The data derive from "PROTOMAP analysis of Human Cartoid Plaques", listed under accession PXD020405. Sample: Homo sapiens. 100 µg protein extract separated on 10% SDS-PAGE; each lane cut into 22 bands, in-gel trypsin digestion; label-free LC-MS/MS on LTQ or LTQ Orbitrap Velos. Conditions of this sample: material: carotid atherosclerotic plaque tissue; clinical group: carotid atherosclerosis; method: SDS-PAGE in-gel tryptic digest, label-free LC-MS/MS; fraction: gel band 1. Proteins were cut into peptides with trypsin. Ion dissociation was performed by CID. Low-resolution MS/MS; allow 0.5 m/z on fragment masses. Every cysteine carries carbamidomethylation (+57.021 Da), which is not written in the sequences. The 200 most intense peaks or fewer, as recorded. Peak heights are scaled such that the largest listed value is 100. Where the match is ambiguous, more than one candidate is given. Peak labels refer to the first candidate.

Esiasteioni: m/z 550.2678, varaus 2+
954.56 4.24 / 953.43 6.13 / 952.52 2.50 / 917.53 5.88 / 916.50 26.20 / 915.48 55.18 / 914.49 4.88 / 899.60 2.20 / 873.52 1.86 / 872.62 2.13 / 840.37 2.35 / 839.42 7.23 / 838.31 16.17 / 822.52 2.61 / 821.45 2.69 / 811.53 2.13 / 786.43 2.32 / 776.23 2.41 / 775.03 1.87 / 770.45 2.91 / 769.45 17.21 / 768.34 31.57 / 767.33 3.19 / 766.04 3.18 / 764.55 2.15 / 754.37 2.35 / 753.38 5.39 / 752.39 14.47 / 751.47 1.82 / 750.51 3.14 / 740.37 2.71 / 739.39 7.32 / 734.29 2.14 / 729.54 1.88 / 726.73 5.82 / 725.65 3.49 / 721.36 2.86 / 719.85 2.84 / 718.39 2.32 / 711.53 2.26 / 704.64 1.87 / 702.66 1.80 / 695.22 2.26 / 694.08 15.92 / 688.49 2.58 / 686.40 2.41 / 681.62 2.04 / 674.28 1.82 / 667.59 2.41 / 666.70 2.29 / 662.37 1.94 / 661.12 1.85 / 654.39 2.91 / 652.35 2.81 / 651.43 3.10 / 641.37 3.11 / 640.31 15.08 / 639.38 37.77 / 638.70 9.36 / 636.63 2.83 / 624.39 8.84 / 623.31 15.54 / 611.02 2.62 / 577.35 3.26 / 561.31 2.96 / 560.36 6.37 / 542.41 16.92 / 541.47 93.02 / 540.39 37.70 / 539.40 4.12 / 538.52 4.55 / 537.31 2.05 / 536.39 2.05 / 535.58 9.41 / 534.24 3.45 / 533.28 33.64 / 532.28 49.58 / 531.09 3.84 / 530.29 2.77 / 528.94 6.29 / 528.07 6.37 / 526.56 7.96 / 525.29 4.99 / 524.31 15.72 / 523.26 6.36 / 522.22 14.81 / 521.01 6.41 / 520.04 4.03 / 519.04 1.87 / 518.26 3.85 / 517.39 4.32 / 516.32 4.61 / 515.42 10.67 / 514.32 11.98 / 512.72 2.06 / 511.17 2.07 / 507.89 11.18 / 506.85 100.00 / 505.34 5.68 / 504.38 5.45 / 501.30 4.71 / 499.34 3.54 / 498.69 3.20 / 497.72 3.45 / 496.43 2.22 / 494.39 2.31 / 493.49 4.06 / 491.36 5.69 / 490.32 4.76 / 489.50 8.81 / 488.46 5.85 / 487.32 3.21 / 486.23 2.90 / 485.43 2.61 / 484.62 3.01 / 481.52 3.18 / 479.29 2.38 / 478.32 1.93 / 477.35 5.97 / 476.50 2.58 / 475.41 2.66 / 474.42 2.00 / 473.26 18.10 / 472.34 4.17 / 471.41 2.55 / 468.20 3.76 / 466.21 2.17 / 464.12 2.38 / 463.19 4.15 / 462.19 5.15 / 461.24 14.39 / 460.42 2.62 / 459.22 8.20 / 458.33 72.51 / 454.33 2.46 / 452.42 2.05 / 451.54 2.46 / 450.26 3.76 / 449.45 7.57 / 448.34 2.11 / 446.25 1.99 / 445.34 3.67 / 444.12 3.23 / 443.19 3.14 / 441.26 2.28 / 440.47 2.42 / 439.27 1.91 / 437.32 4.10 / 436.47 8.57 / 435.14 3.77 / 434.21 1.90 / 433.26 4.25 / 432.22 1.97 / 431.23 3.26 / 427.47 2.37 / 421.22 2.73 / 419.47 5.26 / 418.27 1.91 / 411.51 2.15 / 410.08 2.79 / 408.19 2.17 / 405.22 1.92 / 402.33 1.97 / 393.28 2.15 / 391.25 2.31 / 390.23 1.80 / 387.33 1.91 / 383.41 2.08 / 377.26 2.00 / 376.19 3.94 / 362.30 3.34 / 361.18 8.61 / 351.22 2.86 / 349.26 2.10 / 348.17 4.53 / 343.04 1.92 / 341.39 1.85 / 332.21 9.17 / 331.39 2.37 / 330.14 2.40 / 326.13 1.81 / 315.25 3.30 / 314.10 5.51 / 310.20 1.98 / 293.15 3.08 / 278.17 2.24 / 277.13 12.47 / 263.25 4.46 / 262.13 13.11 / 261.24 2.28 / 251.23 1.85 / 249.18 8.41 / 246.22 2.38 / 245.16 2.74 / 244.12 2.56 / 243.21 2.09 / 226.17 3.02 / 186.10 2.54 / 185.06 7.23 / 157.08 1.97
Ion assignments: no assignments
Putative peptide: unknown